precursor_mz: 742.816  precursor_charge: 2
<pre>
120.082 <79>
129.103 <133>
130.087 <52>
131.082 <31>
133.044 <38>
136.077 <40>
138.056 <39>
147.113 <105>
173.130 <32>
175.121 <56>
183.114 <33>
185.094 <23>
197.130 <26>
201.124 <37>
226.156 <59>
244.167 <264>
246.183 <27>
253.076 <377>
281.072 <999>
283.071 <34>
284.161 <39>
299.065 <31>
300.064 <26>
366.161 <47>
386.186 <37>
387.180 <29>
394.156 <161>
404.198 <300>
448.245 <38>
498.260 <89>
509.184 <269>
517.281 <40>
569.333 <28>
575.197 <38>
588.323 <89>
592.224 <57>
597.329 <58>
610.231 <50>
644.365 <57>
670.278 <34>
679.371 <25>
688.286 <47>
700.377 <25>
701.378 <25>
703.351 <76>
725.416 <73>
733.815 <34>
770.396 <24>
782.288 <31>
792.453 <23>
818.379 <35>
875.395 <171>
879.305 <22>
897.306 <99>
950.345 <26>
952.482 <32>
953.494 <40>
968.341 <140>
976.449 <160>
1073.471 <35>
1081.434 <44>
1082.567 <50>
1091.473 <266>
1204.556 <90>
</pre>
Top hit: C(pyrocam)HIDTGDDAIC(cam)PK
Chance of being right: 0.75
Also possible: none
Peaks accounted for:
* 147.113 = y1
* 244.167 = y2
* 404.198 = y3
* 517.281 = y4
* 588.323 = y5
* 703.351 = y6
* 818.379 = y7
* 875.395 = y8
* 976.449 = y9
* 1091.473 = y10
* 1204.556 = y11
* 281.072 = b2
* 394.156 = b3
* 509.184 = b4
* 610.231 = b5
* 782.288 = b7
* 897.306 = b8
* 968.341 = b9
* 1081.434 = b10
* 129.103 = y1-H2O
* 130.087 = y1-NH3
* 226.156 = y2-H2O
* 386.186 = y3-H2O
* 1073.471 = y10-H2O
* 592.224 = b5-H2O
* 879.305 = b8-H2O
* 950.345 = b9-H2O
* 253.076 = a2
* 366.161 = a3
* 733.815 = precursor-H2O^2
* 133.044 = immonium C(cam)

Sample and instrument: Species: Arabidopsis thaliana. Sample conditions: strain: Col-0; genotype: wild type; material: seedlings (cotyledons); treatment: lincomycin; time: 6 days after sowing; extract: soluble protein fraction. The digest was prepared with trypsin. Source instrument: Q Exactive.